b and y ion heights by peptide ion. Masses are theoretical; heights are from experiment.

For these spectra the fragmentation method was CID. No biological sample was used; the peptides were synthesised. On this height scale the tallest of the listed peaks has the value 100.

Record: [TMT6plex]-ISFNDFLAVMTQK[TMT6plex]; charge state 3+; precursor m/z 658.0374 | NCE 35
252.67 2 <y2(2+)>
303.19 4 <y3(2+)>
343.25 4 <b1>
368.71 6 <y4(2+)>
376.28 100 <y1>
418.25 8 <y5(2+)>
453.77 6 <y6(2+)>
504.33 82 <y2>
510.31 4 <y7(2+)>
577.35 4 <b3>
583.84 6 <y8(2+)>
605.38 80 <y3>
641.36 31 <y9(2+)>
736.42 67 <y4>
806.42 8 <b5>
835.49 10 <y5>
906.53 4 <y6>
953.49 10 <b6>
1066.58 12 <b7>
1137.61 33 <b8>
1236.68 20 <b9>

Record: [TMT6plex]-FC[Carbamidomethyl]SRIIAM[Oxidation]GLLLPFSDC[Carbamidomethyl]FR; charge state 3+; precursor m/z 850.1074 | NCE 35
377.24 13 <b1>
447.25 7 <b5(2+)>
464.70 13 <y7(2+)>
482.22 27 <y3>
503.79 7 <b6(2+)>
537.27 13 <b2>
539.31 7 <b7(2+)>
597.24 7 <y4>
624.30 20 <b3>
634.33 13 <y10(2+)>
641.34 13 <b9(2+)>
662.84 20 <y11(2+)>
684.28 20 <y5>
697.88 40 <b10(2+)>
736.36 13 <y12(2+)>
754.42 87 <b11(2+)>
771.88 20 <y13(2+)>
780.40 33 <b4>
810.96 93 <b12(2+)>
828.42 40 <y14(2+)>
831.35 67 <y6>
884.96 7 <y15(2+)>
928.40 100 <y7>
1034.05 27 <b16(2+)>
1041.48 33 <y8>
1077.61 40 <b7>
1114.07 7 <b17(2+)>
1154.57 20 <y9>
1187.60 13 <b18(2+)>
1324.67 13 <y11>
1542.74 20 <y13>

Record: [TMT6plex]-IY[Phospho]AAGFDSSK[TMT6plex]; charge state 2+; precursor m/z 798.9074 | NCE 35
343.25 9 <b1>
376.28 12 <y1>
463.31 10 <y2>
506.27 3 <y8(2+)>
550.34 91 <y3>
586.28 9 <b2>
657.32 12 <b3>
665.37 14 <y4>
728.36 18 <b4>
785.38 8 <b5>
812.44 5 <y5>
869.46 25 <y6>
932.45 13 <b6>
940.49 18 <y7>
1011.53 16 <y8>
1047.47 100 <b7>
1134.51 4 <b8>
1221.54 2 <b9>
1254.56 15 <y9>